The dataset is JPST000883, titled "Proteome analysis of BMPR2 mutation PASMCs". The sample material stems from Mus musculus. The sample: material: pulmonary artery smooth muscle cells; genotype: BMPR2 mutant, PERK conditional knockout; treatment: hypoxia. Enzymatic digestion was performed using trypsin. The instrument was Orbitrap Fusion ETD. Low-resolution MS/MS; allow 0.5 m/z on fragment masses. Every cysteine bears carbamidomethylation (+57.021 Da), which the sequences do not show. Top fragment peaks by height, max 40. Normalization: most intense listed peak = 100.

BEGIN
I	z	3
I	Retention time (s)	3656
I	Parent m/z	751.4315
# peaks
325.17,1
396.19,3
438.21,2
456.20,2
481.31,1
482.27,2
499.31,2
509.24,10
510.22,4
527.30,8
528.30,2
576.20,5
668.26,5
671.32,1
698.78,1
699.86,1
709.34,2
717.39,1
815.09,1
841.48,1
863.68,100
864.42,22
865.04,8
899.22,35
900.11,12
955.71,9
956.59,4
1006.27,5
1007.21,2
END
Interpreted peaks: y16^2 = 863.68, y16^3 = 576.20, y17^2 +A = 899.22, y18^2 +L = 955.71, y19^2 +T = 1006.27, b5 = 456.20, b6 +A = 527.30, b5-H2O = 438.21, b6-H2O = 509.24, b6-H2O+i = 510.22, b6+i = 528.30
Likeliest peptide: AGLTLAPPEGTLPAPPPRDLLR (confidence 0.90)
Calculated mass: 2251.2689 Da; Precursor error: +1.7 ppm; Matched intensity: 72%; Cleavages seen: 4 of 21; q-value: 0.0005; Protein match: V-type proton ATPase subunit a (Tcirg1, Q91W06); Species: Mus musculus; Neutral mass: 2251.273 Da; Stretches of unproven order: A1-L3, P7-R22